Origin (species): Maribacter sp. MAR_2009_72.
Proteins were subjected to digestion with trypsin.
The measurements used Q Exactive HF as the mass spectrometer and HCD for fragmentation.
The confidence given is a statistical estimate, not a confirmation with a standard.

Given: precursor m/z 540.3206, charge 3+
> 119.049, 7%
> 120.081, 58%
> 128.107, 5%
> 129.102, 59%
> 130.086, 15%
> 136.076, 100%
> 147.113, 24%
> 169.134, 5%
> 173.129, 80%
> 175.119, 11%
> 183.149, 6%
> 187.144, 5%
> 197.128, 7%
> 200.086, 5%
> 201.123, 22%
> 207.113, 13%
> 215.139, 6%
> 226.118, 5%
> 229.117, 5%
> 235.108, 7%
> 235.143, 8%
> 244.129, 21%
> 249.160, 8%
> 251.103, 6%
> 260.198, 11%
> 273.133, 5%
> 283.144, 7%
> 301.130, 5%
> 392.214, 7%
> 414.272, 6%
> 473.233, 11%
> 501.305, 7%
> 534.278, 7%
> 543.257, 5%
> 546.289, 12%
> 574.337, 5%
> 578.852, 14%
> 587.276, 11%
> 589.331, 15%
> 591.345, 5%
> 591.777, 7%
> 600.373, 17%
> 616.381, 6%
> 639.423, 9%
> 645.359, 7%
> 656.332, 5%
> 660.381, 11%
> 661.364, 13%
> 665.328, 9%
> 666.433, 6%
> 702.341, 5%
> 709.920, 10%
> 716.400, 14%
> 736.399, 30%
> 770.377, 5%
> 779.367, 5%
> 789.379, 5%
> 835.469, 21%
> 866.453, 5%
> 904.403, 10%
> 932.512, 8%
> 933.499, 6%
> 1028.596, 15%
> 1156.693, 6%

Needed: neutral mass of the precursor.
The neutral mass is 1617.940 Da, from (m/z − 1.00728) × 3.

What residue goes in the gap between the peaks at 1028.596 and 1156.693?
Measured gap 128.097 versus residue mass 128.095: a match to lysine (K).

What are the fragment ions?
147.11 is y1, 260.20 is y2, 187.14 is y3++, 1028.60 is y9, 1156.69 is y10, 578.85 is y10++, 660.38 is y11++, 709.92 is y12++, 201.12 is b2, 591.35 is b5, 129.10 is y1-H2O, 130.09 is y1-NH3, 173.13 is a2, 136.08 is Imm-Y

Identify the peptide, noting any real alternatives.
- SIVYKDQGEILLLK: firm

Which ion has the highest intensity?
For m/z 136.076, the assignment is Imm-Y: the immonium ion of tyrosine.

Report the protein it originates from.
Translation initiation factor IF-3 (infC, A0A223V0T0, Maribacter cobaltidurans), residues 139 to 152.

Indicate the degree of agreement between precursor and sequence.
A theoretical m/z of 540.3187 puts the error at +3.6 ppm.

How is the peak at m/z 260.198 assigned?
Assignment for m/z 260.198: y2, i.e. the last 2 residues (LK), charge 1+.